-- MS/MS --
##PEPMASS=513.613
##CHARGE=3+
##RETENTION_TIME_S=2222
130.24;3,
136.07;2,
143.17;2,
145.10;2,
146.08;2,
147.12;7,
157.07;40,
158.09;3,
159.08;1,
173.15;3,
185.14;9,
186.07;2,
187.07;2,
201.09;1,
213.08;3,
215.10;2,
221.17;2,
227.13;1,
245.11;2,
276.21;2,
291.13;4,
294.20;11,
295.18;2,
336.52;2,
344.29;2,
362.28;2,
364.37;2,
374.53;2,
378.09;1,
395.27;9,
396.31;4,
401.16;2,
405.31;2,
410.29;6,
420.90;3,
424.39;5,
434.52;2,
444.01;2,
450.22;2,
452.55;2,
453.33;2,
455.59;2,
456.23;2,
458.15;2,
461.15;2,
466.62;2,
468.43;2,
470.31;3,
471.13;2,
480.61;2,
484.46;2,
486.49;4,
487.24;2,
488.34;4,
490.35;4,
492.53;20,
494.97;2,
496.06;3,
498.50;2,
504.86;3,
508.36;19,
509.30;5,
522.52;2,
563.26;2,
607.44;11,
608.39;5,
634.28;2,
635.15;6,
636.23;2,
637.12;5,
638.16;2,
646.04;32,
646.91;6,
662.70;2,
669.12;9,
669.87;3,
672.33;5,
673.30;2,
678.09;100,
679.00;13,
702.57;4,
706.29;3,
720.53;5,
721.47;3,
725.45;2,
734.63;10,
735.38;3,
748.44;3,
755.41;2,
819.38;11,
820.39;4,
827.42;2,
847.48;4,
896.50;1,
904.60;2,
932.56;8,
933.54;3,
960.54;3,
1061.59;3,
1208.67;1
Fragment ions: 147.12 y_1+ +K, 294.20 y_2+ +F, 395.27 y_3+ +T, 508.36 y_4+ +L, 607.44 y_5+ +V, 720.53 y_6+ +L, 678.09 y_11++, 734.63 y_12++ +I, 185.14 b_2+ +AI, 672.33 b_6+, 819.38 b_7+ +M[Oxidation], 932.56 b_8+ +L, 276.21 y_2-H2O+, 490.35 y_4-H2O+, 669.12 y_11-H2O++, 157.07 a_2+, 396.31 y_3+ iso1, 509.30 y_4+ iso1, 608.39 y_5+ iso1, 673.30 b_6+ iso1, 721.47 y_6+ iso1, 820.39 b_7+ iso1, 933.54 b_8+ iso1
Hits:
1. AISREDM[Oxidation]LVLTFK (very high)
Mods: oxidation on M7
Cleavages seen: 9 of 12
Protein: cellulase (Ccel_0428, B8I5Z4)
Position in protein: 844-856
Species: Ruminiclostridium cellulolyticum
Neutral mass: 1537.817 Da

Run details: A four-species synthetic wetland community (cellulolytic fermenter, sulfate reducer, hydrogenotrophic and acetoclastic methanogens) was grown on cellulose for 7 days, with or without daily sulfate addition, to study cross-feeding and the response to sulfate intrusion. Experimental condition: organism: Ruminiclostridium cellulolyticum + Desulfovibrio vulgaris + Methanospirillum hungatei + Methanosaeta concilii; strain: H10 + Hildenborough + JF-1 + GP6; material: cells (quad-culture cell pellet); medium: modified VM medium with 10 g/L cellulose. Enzymatic digestion was performed using trypsin. Setup: LTQ Orbitrap Elite, HCD. Fragments were measured at unit resolution, so match them within 0.5 m/z.